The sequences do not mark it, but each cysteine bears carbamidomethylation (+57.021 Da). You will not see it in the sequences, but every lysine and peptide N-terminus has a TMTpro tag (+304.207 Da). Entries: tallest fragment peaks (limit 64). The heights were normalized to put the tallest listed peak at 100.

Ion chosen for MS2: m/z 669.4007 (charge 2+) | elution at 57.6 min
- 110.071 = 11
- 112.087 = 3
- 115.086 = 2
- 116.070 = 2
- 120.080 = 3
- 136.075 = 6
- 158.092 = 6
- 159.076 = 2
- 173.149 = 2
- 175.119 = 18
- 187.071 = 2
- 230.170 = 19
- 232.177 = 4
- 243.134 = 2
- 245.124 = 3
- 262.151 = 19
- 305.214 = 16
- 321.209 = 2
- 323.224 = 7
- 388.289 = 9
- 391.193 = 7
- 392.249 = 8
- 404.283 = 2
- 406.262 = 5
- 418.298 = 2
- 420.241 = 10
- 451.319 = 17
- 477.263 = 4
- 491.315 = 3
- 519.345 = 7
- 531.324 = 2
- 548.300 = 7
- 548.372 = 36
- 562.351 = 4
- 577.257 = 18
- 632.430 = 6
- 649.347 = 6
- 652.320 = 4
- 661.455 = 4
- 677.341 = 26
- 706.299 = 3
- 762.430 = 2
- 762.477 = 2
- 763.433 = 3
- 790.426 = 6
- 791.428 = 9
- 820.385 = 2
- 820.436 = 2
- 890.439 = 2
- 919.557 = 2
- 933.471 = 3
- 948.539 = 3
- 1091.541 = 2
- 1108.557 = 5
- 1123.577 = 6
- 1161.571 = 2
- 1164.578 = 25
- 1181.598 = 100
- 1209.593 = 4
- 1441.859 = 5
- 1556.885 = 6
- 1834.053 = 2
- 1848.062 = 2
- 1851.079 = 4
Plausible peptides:
  DGAELPK (confidence 0.98)
Mods: only the fixed ones; Chemical formula: C47[13C]14H102N10[15N]4O18; Precursor mass error: +1.6 ppm; Bond coverage: 6 of 6; Source protein: NF-kappa-B inhibitor-interacting Ras-like protein 2 (Nkiras2, Q9CR56); Residues: 67-73; Precursor neutral mass: 1336.787 Da; Residues the ladder does not order: none
Marked peaks: [(548.37, "y2"), (677.34, "b4"), (451.32, "y1"), (305.21, "cleaved tag"), (420.24, "b1"), (392.25, "a1"), (548.30, "b3"), (790.43, "b5"), (649.35, "a4"), (477.26, "b2"), (661.46, "y3"), (762.43, "a5")]
Further peaks fit a co-eluting peptide: TLLEGEESR (2+), giving y1 175.12, y2 262.15, y3 391.19, b2 519.35, y5 577.26, b3 632.43, y6 706.30

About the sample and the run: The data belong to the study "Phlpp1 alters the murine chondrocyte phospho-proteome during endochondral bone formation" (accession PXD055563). Source organism: Mus musculus. Sample details: material: chondrocytes; extract: total protein (unenriched); fraction: 09. The proteins underwent trypsin digestion. These spectra were measured on Orbitrap Fusion Lumos.